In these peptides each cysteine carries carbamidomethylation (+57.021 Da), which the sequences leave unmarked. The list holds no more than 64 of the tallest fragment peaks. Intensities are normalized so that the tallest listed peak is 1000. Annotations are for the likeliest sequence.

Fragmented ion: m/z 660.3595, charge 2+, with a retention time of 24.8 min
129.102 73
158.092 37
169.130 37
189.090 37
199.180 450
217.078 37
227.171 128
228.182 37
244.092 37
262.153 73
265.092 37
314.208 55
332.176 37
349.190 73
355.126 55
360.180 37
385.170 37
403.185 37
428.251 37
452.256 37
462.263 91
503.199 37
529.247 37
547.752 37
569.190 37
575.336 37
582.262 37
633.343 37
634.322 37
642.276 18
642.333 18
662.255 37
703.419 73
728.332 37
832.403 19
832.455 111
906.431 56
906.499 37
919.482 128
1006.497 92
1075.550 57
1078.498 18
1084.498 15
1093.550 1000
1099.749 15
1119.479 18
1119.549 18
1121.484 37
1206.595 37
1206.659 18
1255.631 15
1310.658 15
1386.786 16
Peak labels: y2 (262.15); y3 (349.19); y4 (462.26); y6 (703.42); y7 (832.46); y8 (919.48); y9 (1006.50); y10 (1093.55); b2 (227.17); b3 (314.21); y1-NH3 (158.09); y10-H2O (1075.55); b7-NH3 (728.33); a2 (199.18)
Plausible peptides:
#1 LISSSEQILSSR (confidence 0.99)
Explained intensity: 65% | Cleavages seen: 8 of 11 | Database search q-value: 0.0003

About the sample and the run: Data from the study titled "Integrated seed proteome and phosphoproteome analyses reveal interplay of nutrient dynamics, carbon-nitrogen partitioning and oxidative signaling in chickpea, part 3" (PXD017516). The sample under study is from Cicer arietinum. Phosphoproteome study of chickpea seeds across three sequential developmental phases (nutrient synthesis, accumulation and utilization), spanning the photoheterotrophic developing seed to mature and germinating seeds. TiO2-enriched phosphopeptides from each phase were analysed in triplicate. Phenol extraction with methanolic ammonium acetate precipitation, TFE-based in-solution trypsin digestion, TiO2 phosphopeptide enrichment; LC-MS/MS on TripleTOF 6600. Protein cleavage by trypsin. Data acquired on TripleTOF 6600.